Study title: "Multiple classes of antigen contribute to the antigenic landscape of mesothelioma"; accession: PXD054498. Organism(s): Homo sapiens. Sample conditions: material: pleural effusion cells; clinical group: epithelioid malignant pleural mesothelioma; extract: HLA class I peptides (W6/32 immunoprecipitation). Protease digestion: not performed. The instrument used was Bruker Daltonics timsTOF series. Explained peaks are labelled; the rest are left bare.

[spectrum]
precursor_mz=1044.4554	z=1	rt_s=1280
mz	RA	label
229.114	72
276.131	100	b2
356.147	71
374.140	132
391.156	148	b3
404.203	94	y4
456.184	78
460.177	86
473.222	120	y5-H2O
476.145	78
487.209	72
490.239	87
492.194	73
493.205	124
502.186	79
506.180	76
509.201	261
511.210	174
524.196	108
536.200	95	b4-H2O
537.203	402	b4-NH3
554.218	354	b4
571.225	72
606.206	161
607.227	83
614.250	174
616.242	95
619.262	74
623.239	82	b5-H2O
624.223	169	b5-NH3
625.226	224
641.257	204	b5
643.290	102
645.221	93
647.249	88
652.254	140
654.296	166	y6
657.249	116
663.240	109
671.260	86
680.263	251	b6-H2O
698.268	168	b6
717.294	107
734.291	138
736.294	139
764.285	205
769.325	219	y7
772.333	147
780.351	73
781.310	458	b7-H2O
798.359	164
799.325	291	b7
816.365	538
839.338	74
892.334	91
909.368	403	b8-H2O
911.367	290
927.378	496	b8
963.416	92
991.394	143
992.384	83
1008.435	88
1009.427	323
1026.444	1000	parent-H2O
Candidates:
1) QFDYSGTQV (99%)
Elemental formula: C46H65N11O17
Calculated mass: 1043.4560 Da
Share of listed intensity explained: 47%
Taxon: Homo sapiens
Stretches of unproven order: Q1-F2